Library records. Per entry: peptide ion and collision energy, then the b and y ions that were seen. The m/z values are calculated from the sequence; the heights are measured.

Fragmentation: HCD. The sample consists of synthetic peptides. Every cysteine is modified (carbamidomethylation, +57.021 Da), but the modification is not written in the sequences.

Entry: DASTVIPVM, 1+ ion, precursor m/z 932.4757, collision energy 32
150.058/2.9 <y1>
187.071/26.9 <b2>
249.127/20.1 <y2>
274.103/13.4 <b3>
346.180/100.0 <y3>
375.151/34.4 <b4>
459.264/26.1 <y4>
474.219/50.5 <b5>
587.304/3.5 <b6>

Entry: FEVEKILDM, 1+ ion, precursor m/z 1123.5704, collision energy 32
277.118/70.0 <b2>
376.187/66.1 <b3>
505.229/55.1 <b4>
619.348/18.7 <y5>
633.324/23.0 <b5>
746.408/100.0 <b6>
859.492/30.2 <b7>

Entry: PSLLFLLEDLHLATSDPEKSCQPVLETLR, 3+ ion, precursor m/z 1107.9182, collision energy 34
175.119/22.6 <y1>
185.092/45.3 <b2>
288.203/6.6 <y2>
298.176/100.0 <b3>
389.251/17.0 <y3>
411.260/42.2 <b4>
518.293/8.0 <y4>
558.329/29.2 <b5>
631.377/10.9 <y5>
665.861/11.4 <y11^2+>
671.413/21.6 <b6>
778.909/29.4 <y13^2+>
784.497/4.5 <b7>
827.499/53.9 <y7>
930.462/4.9 <y16^2+>
955.557/10.0 <y8>
965.981/8.0 <y17^2+>
1022.523/9.9 <y18^2+>
1028.566/7.8 <b9>
1091.052/12.9 <y19^2+>
1115.588/16.5 <y9>
1147.594/9.6 <y20^2+>
1202.620/33.2 <y10>
1205.108/7.7 <y21^2+>
1269.629/8.3 <y22^2+>
1278.709/8.3 <b11>
1326.171/13.2 <y23^2+>
1330.715/11.4 <y11>
1382.713/12.3 <y24^2+>
1456.247/9.3 <y25^2+>
1512.789/6.3 <y26^2+>
1556.810/53.7 <y13>
1859.917/4.7 <y16>
1930.954/5.2 <y17>

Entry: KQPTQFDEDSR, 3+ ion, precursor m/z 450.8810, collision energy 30
175.119/8.9 <y1>
228.134/1.0 <b4^2+>
257.161/17.2 <b2>
262.151/100.0 <y2>
292.164/1.9 <b5^2+>
311.127/0.9 <y5^2+>
354.214/3.7 <b3>
377.178/33.9 <y3>
384.662/4.0 <y6^2+>
455.261/14.6 <b4>
506.221/61.0 <y4>
547.741/3.9 <y9^2+>
583.320/30.7 <b5>
621.247/98.8 <y5>
730.388/1.1 <b6>
768.316/65.5 <y6>
845.415/2.3 <b7>
896.374/2.7 <y7>
997.422/2.4 <y8>

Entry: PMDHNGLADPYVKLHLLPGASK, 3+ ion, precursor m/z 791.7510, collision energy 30
147.113/33.3 <y1>
234.145/19.3 <y2>
344.127/15.2 <b3>
411.745/9.9 <y8^2+>
459.256/100.0 <y5>
481.186/10.8 <b4>
532.335/15.5 <y10^2+>
572.340/29.0 <y6>
581.869/8.7 <y11^2+>
595.229/10.6 <b5>
606.261/15.9 <b11^2+>
685.424/25.3 <y7>
711.927/89.6 <y13^2+>
765.335/17.4 <b7>
776.385/18.7 <b14^2+>
804.959/12.4 <y15^2+>
822.483/56.9 <y8>
890.012/12.6 <y17^2+>
901.456/12.5 <b16^2+>
935.567/30.6 <y9>
947.033/13.1 <y18^2+>
951.399/78.8 <b9>
957.998/30.1 <b17^2+>
1063.662/16.0 <y10>
1073.076/12.0 <y20^2+>
1310.583/12.1 <b12>

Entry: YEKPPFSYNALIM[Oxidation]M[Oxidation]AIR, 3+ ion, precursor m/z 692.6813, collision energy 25
175.119/54.2 <y1>
288.203/10.4 <y2>
293.113/18.4 <b2>
327.159/7.7 <y5^2+>
359.240/10.2 <y3>
383.701/30.3 <y6^2+>
440.243/18.4 <y7^2+>
506.276/17.9 <y4>
532.783/9.9 <y9^2+>
563.764/17.3 <b9^2+>
599.282/31.9 <b10^2+>
653.311/70.0 <y5>
762.382/6.6 <b6>
766.395/100.0 <y6>
828.418/20.8 <y14^2+>
849.414/13.3 <b7>
879.479/36.9 <y7>
892.465/17.8 <y15^2+>
950.516/20.9 <y8>
1012.477/9.9 <b8>
1064.559/9.9 <y9>
1197.557/19.5 <b10>
1310.642/10.7 <b11>

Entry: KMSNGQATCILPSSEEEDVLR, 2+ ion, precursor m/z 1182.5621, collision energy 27
175.119/6.5 <y1>
387.271/8.3 <y3>
646.298/5.5 <b6>
717.335/5.3 <b7>
818.383/6.6 <b8>
1091.497/11.0 <b10>
1160.543/100.0 <y10>
1204.581/51.1 <b11>
1273.627/30.3 <y11>
1546.742/11.1 <y13>
1604.741/6.3 <b15>
1647.789/15.2 <y14>
1718.827/12.7 <y15>

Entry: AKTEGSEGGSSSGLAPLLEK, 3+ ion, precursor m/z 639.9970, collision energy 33
147.113/18.8 <y1>
200.139/10.9 <b2>
276.155/8.8 <y2>
300.192/13.8 <y5^2+>
301.187/1.9 <b3>
335.710/2.4 <y6^2+>
389.239/18.8 <y3>
430.230/1.7 <b4>
502.324/6.2 <y4>
574.283/2.5 <b6>
599.376/100.0 <y5>
670.413/68.8 <y6>
703.326/2.1 <b7>
760.347/2.5 <b8>
783.497/16.3 <y7>
817.369/9.6 <b9>
840.519/43.2 <y8>
904.401/9.0 <b10>
927.551/21.5 <y9>
991.433/2.4 <b11>
1014.583/9.1 <y10>
1135.486/11.7 <b13>

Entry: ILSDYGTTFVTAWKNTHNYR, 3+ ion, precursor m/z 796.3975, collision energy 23
175.119/0.7 <y1>
227.175/33.4 <b2>
314.207/4.0 <b3>
402.691/0.5 <y6^2+>
429.234/4.5 <b4>
559.778/0.5 <y8^2+>
592.298/3.7 <b5>
645.821/1.9 <y10^2+>
695.355/1.8 <y11^2+>
768.889/3.0 <y12^2+>
804.375/0.8 <y6>
819.413/4.4 <y13^2+>
869.937/4.8 <y14^2+>
898.447/25.7 <y15^2+>
899.954/3.9 <b16^2+>
932.470/0.7 <y7>
979.979/14.7 <y16^2+>
1037.493/10.9 <y17^2+>
1081.009/100.0 <y18^2+>
1118.549/0.8 <y8>
1137.551/9.3 <y19^2+>

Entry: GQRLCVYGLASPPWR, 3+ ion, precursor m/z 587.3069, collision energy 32
175.119/9.4 <y1>
229.629/1.5 <y3^2+>
278.156/33.8 <y4^2+>
308.155/4.7 <b5^2+>
321.672/1.9 <y5^2+>
342.188/6.7 <b3>
357.689/5.3 <b6^2+>
361.198/1.9 <y2>
439.221/1.6 <b7^2+>
455.272/2.7 <b4>
458.251/23.6 <y3>
467.732/8.0 <b8^2+>
524.274/6.0 <b9^2+>
555.304/88.7 <y4>
615.303/16.0 <b5>
642.336/100.0 <y5>
713.373/90.4 <y6>
714.372/65.6 <b6>
787.917/2.4 <y13^2+>
826.457/13.7 <y7>
877.435/13.7 <b7>
883.478/52.3 <y8>
934.456/67.5 <b8>
1046.542/11.4 <y9>
1047.540/27.5 <b9>
1118.578/7.2 <b10>
1205.609/2.0 <b11>

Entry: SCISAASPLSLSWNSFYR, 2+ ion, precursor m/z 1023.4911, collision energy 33
175.119/7.4 <y1>
248.070/60.8 <b2>
338.182/5.4 <y2>
361.154/18.2 <b3>
448.186/8.8 <b4>
485.251/4.9 <y3>
519.223/5.6 <b5>
572.283/10.2 <y4>
590.260/7.5 <b6>
677.292/4.9 <b7>
685.349/4.1 <y11^2+>
686.326/9.8 <y5>
728.865/0.4 <y12^2+>
774.345/1.3 <b8>
872.405/12.1 <y6>
887.429/0.6 <b9>
959.437/32.2 <y7>
1072.521/13.0 <y8>
1087.545/0.4 <b11>
1159.553/21.4 <y9>
1272.637/4.8 <y10>
1369.690/100.0 <y11>
1456.722/45.9 <y12>
1527.759/23.9 <y13>
1598.796/8.3 <y14>
1685.828/11.0 <y15>
1798.912/1.2 <y16>